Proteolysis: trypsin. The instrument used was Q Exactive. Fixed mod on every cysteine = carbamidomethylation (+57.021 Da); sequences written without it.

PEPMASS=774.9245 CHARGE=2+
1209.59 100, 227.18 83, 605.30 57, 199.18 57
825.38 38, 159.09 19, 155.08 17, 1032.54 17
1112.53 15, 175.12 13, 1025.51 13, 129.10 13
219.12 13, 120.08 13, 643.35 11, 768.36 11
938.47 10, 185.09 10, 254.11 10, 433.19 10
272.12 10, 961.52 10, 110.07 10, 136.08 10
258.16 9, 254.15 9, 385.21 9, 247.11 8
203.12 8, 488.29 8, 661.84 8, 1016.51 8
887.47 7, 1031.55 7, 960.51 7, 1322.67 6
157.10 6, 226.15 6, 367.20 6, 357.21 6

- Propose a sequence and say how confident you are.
  LIIPSSLGYGATGSGR (confidence 99%)

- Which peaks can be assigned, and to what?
  136.08  immonium Y
157.10  int(PS-CO)
175.12  y1
185.09  int(PS)
199.18  a2
227.18  b2
254.11  int(PSS-H2O)
272.12  int(PSS)
385.21  int(IPSS)
605.30  y7
661.84  y14++
768.36  y8
825.38  y9
938.47  y10
1112.53  y12
1209.59  y13
1322.67  y14

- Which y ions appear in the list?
  y1, y7, y8, y9, y10, y12, y13 and y14.

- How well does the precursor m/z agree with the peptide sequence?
  m/z calculated: 774.9227. Resulting error: +2.4 ppm.

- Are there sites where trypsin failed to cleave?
  Missed sites: 0.

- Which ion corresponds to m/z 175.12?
  m/z 175.12: y1, the last residue (R), charge 1+.